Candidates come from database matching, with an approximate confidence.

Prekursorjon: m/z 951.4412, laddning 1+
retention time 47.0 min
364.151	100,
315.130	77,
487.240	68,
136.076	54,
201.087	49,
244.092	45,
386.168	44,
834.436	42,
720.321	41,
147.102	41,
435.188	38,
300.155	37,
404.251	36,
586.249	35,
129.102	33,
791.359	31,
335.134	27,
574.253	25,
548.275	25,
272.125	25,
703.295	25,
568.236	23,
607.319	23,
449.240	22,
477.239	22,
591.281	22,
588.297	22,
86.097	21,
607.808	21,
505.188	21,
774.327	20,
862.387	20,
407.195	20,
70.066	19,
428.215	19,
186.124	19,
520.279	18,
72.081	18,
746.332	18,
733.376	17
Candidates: {"AEYINEAAA": 0.99}
Mass error: -0.6 ppm
Intensity explained: 48%
Bond coverage: 7 of 8
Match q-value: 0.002
Protein: Transmembrane protein 18 (TMEM18, Q96B42)
Protein positions: 66-74
Organism: Homo sapiens
Residues the ladder does not order: A1-E2
Assigned peaks: y6+ 588.297; b2+ 201.087; b3+ 364.151; b4+ 477.239; b5+ 591.281; b6+ 720.321; b7+ 791.359; b8+ 862.387; b5-NH3+ 574.253; b6-NH3+ 703.295; b7-NH3+ 774.327; a4+ 449.240; internal NEA 315.130; internal NEAA 386.168; internal INEA 428.215; Imm-L/I 86.097; Imm-Y 136.076
Further peaks fit a co-eluting peptide: AEAYLGKTV, charge 1, m/z 951.52; its peaks: b3+ 272.125; y4+ 404.251; b4+ 435.188; b5+ 548.275; b8+ 834.436

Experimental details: This one is from Homo sapiens. The sample: strain: HMy2.C1R transfected with HLA-B*40:02; material: B lymphoblastoid cells; extract: HLA class I-bound peptides (W6/32 immunoaffinity, acid elution). The spectra come from peptides that were not subjected to protease digestion. Fragmentation was carried out by HCD, with Q Exactive as the instrument.